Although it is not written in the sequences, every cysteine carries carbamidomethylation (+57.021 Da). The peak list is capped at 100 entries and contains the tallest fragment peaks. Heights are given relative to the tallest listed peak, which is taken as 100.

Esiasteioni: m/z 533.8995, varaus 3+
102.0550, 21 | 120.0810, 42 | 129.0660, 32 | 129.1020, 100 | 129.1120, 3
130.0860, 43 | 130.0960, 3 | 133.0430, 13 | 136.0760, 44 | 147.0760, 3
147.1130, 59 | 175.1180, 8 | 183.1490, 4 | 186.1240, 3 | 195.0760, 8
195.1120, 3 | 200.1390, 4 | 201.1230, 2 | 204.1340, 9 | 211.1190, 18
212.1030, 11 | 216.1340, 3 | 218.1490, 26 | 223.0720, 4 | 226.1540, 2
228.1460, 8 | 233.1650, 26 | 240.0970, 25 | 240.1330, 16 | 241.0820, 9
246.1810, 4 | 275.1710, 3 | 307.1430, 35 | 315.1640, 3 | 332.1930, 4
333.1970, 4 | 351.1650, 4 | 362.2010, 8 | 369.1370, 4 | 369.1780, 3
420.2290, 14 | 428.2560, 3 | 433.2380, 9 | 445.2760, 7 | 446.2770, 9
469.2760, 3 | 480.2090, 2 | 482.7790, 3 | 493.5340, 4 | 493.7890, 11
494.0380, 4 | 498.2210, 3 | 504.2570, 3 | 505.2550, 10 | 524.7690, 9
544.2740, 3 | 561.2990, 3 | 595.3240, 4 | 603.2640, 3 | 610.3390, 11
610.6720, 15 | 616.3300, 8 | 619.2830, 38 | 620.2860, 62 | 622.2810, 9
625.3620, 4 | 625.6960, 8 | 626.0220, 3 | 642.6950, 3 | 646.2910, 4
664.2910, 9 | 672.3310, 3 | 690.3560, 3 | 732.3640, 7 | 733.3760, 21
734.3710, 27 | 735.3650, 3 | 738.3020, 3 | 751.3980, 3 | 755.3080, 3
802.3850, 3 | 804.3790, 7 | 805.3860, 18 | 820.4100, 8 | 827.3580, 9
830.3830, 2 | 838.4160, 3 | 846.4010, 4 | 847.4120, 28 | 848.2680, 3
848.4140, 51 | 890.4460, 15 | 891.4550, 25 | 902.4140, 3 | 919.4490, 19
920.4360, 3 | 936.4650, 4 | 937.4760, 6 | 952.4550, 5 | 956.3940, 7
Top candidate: EQEEKEYEDLCK (confidence 99%)
Molecular formula: C66H102N16O28S | Monoisotopic mass: 1598.6770 Da | Mass error: -0.2 ppm | Cleavages seen: 6 of 11 | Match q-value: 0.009 | Protein's organism: Neurospora crassa | Precursor neutral mass: 1598.677 Da
Matched peaks: 102.06 = a1; 129.10 = y1-H2O; 130.09 = y1-NH3; 133.04 = imm(C(cam)); 136.08 = imm(Y); 147.11 = y1; 240.10 = b2-H2O; 241.08 = b2-NH3; 307.14 = y2; 369.14 = b3-H2O; 420.23 = y3; 646.29 = y5-H2O; 664.29 = y5; 755.31 = b6-H2O; 827.36 = y6; 956.39 = y7

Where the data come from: Species: Neurospora crassa. Sample details: strain: FGSC 2489; genotype: wild type; medium: Vogel's salts, pre-grown on 2% sucrose; treatment: glucomannodextrins; dose: 2 mM; time: 2 minute. The protease here was trypsin. Instrument | Q Exactive.